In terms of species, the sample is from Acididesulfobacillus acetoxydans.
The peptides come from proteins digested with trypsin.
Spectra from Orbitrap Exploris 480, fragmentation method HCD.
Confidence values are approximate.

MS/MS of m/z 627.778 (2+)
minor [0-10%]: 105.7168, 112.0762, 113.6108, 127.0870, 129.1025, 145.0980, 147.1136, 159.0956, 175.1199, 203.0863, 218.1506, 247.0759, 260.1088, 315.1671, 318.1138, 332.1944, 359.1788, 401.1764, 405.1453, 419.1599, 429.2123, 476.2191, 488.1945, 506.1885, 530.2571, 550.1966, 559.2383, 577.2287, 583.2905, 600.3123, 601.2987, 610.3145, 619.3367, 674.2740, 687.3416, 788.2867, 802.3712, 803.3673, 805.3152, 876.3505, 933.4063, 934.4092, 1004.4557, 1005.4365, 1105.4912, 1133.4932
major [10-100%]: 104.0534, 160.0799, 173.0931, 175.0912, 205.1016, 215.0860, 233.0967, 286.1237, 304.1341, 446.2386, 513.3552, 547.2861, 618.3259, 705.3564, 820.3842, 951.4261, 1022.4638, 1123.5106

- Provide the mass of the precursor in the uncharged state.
  The value is 1253.541 Da, the product of (m/z − 1.00728) and 2.

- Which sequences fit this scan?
  MTAMDSATNNAK (firm)

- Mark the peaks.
  147.1136 y1+, 218.1506 y2+, 332.1944 y3+, 446.2386 y4+, 547.2861 y5+, 618.3259 y6+, 705.3564 y7+, 820.3842 y8+, 951.4261 y9+, 476.2191 y9++, 1022.4638 y10+, 1123.5106 y11+, 233.0967 b2+, 304.1341 b3+, 129.1025 y1-H2O+, 315.1671 y3-NH3+, 429.2123 y4-NH3+, 530.2571 y5-NH3+, 600.3123 y6-H2O+, 601.2987 y6-NH3+, 687.3416 y7-H2O+, 802.3712 y8-H2O+, 933.4063 y9-H2O+, 1004.4557 y10-H2O+, 1005.4365 y10-NH3+, 1105.4912 y11-H2O+, 215.0860 b2-H2O+, 286.1237 b3-H2O+, 205.1016 a2+, 145.0980 internal TA-CO, 173.0931 internal TA, 175.0912 internal AM-CO, 203.0863 internal AM, 247.0759 internal MD, 318.1138 internal AMD, 405.1453 internal AMDS, 419.1599 internal TAMD, 104.0534 M immonium

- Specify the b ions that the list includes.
  b2 and b3.

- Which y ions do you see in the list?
  y1, y2, y3, y4, y5, y6, y7, y8, y9, y10 and y11.

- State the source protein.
  ATP synthase gamma chain (atpG, A0A8S0XUT9), residues 237 to 248.